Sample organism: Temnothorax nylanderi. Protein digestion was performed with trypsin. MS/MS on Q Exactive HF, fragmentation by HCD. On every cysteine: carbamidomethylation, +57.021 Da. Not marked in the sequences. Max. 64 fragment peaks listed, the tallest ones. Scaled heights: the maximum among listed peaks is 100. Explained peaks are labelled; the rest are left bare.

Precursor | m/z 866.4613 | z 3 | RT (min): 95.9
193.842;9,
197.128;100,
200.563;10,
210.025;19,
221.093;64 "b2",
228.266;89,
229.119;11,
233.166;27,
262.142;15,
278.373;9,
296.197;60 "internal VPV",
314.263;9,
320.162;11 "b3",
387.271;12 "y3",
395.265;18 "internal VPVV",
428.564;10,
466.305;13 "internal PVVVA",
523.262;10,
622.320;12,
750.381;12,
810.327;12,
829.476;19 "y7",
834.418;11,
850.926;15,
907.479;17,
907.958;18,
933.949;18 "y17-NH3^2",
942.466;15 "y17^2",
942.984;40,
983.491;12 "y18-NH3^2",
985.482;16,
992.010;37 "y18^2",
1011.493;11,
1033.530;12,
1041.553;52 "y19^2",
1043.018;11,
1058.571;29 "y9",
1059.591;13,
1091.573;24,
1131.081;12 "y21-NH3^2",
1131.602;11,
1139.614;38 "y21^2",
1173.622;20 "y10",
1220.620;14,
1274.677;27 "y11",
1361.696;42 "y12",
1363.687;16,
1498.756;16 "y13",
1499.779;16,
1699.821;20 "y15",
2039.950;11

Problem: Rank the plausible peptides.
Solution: YGVPVVVAINSHSTDTQAELELVR
Est. probability: 0.99
Other contenders: -

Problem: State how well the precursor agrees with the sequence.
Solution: Calculation gives m/z 866.4572, hence an error of +4.8 ppm.

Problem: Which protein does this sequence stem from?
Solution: C-1-tetrahydrofolate synthase, cytoplasmic (LOC112468081, A0A6J1RD58, Temnothorax curvispinosus), residues 608 to 631; it is shared, with other genes numbering 1.

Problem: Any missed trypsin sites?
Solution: Zero.